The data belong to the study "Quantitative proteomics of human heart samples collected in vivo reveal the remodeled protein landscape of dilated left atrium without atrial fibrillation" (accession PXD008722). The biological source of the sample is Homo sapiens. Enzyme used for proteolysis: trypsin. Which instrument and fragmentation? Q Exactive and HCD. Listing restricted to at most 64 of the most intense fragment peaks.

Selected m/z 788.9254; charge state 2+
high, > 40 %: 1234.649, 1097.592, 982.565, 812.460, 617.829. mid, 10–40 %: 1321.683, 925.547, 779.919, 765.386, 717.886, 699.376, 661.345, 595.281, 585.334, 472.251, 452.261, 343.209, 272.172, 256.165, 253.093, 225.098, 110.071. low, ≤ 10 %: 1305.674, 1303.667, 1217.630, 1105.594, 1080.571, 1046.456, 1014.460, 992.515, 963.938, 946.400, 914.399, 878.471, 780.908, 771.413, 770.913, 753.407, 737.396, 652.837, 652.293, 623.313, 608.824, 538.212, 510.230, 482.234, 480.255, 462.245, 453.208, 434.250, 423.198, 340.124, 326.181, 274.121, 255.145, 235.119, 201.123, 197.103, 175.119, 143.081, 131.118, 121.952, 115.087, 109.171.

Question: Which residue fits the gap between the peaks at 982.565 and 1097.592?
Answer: Here the gap is 115.027, a match for aspartate (D) with its residue mass of 115.027.

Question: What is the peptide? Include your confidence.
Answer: AALSHDGILNLEAPR
P(correct): 99%

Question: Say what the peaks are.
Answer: 110.071 immonium H, 115.087 a2, 143.081 b2, 175.119 y1, 197.103 int SH-CO, 201.123 int LS, 225.098 int SH, 253.093 int HD, 255.145 y2-NH3, 256.165 b3, 272.172 y2, 326.181 y3-NH3, 340.124 int SHD, 343.209 y3, 423.198 int HDGI, 452.261 a5, 453.208 int LSHD, 462.245 b5-H2O, 472.251 y4, 480.255 b5, 585.334 y5, 595.281 b6, 608.824 b12-H2O^2, 617.829 b12^2, 652.837 y12-NH3^2, 661.345 y12^2, 699.376 y6, 717.886 y13^2, 737.396 a8, 753.407 y14^2, 765.386 b8, 779.919 p-H2O^2, 812.460 y7, 878.471 b9, 925.547 y8, 982.565 y9, 992.515 b10, 1080.571 y10-NH3, 1097.592 y10, 1105.594 b11, 1234.649 b12, 1303.667 y12-H2O, 1305.674 b13, 1321.683 y12